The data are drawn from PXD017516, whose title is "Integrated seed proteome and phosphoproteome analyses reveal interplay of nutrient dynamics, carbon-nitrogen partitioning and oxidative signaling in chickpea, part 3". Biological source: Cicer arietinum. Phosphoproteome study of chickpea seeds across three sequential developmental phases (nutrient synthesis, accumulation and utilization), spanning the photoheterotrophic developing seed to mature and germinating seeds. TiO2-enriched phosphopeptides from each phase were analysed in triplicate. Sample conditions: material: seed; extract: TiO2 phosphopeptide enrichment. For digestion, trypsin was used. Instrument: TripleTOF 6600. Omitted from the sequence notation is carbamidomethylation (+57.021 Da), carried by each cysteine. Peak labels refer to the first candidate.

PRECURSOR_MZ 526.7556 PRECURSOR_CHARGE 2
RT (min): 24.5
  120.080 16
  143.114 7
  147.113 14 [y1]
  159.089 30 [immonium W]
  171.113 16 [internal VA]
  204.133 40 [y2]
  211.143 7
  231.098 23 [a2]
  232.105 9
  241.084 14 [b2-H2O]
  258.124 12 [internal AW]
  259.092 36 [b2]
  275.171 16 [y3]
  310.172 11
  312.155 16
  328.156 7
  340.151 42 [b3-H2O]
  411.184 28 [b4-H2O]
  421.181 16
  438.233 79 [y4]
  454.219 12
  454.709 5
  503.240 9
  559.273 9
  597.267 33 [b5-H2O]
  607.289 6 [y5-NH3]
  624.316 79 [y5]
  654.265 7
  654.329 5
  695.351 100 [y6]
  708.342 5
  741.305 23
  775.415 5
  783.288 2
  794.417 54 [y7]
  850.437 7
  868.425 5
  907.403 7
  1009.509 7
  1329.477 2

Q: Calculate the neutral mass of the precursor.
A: Subtract 1.00728 from the m/z and multiply the result by 2: 1051.497 Da.

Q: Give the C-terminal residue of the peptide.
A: Lysine, i.e. K.

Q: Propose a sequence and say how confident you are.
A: EEVAWYAGK (0.99)

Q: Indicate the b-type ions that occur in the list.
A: b2.

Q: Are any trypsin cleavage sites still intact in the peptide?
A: Missed sites: 0.

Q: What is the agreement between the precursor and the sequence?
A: Expected m/z 526.7560; deviation -0.8 ppm.

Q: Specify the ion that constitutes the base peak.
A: m/z 695.351 is assigned as y6, that is, the last 6 residues (AWYAGK), charge 1+.